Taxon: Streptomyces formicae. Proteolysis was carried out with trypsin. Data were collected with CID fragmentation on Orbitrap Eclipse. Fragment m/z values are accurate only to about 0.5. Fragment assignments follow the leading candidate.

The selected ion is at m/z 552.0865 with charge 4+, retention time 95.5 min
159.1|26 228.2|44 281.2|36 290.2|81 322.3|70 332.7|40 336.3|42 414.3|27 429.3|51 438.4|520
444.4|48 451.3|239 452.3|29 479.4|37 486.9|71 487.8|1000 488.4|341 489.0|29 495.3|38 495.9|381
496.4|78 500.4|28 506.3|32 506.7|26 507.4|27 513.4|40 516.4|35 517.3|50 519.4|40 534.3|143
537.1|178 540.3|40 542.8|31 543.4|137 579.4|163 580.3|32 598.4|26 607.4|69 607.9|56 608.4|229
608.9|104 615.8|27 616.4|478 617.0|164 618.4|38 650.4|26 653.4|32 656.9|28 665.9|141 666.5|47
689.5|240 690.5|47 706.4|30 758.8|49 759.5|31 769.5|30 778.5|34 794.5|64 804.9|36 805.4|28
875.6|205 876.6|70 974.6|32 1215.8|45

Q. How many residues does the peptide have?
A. Its length is 15 residues.

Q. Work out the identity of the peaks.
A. 487.8 b6^2, 438.4 b5^2, 616.4 y9^2, 495.9 y7^2, 689.5 b4, 451.3 y1, 608.4 b8^2, 875.6 b5, 579.4 y2, 665.9 y10^2, 290.2 y2^2, 517.3 b2, 690.5 b4 isotope, 1215.8 b8, 618.4 b3, 778.5 b12^2, 974.6 b6, 580.3 y2 isotope, 769.5 b12-H2O^2, 452.3 y1 isotope, 650.4 y3, 159.1 imm. W

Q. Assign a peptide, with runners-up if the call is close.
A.
1. [TMTpro]-LVTAWVQLPVGSAQK[TMTpro] (prob. 99%)

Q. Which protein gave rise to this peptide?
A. Penicillin amidase family protein (KY5_0496c, A0A291Q1Z8), residues 526 to 540.